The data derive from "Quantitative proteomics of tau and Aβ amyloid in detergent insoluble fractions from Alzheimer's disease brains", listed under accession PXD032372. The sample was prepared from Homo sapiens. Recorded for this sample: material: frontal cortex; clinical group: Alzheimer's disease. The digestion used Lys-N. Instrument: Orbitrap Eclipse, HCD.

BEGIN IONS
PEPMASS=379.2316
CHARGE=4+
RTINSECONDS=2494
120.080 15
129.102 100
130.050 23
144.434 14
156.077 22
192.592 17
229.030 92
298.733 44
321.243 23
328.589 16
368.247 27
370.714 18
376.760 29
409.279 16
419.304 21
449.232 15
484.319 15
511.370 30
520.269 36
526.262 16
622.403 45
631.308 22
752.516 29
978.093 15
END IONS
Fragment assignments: 520.269 is y5; 511.370 is b4; 376.760 is b6++; 752.516 is b6; 368.247 is b6-NH3++; 631.308 is y6-H2O; 449.232 is y4
Call: KRLLLQLEATKNS, probability 0.90
Modifications: none
Formula: C66H120N20O20
Theoretical neutral mass: 1512.8988 Da
Matched intensity: 27%
From protein: Dynactin subunit 2 (DCTN2, Q13561)
Location: 175-187
Protein's organism: Homo sapiens
Neutral mass: 1512.897 Da